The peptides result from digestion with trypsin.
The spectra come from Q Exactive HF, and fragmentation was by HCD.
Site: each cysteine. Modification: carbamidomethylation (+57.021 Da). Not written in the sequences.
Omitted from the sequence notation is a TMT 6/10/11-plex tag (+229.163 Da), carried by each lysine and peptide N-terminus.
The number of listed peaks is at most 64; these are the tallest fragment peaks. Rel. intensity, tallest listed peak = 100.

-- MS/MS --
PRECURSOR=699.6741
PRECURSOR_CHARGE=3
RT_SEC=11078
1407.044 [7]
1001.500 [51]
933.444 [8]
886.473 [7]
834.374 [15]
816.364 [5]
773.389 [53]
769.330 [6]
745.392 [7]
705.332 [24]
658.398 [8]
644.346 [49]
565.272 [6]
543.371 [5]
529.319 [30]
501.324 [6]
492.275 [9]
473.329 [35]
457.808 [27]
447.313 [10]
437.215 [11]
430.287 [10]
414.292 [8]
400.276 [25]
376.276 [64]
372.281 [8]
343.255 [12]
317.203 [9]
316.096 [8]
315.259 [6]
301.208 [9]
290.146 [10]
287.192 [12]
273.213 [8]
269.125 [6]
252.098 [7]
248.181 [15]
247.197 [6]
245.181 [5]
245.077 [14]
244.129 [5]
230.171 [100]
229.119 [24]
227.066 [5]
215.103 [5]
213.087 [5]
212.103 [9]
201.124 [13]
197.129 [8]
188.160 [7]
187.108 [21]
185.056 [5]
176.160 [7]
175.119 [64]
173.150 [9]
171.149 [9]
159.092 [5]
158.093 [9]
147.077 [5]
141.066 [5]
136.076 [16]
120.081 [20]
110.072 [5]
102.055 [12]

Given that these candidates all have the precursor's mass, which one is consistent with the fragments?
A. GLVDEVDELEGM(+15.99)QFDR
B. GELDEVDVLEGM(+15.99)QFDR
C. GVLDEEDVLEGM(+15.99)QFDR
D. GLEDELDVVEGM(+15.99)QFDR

Option D.

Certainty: 99%
Fragment assignments:
ion	m/z
intact tag	230.171
y1	175.119
b5	773.389
b7	1001.500
b4	644.346
b3	529.319
b2	400.276
y6-CH4SO	705.332
immonium F	120.081
y7-CH4SO	834.374
immonium E	102.055
b1	287.192
y3	437.215
y2	290.146
y1-NH3	158.093
a2	372.281
y8-CH4SO	933.444
a5	745.392
b6	886.473
y6	769.330
a3	501.324
y4	565.272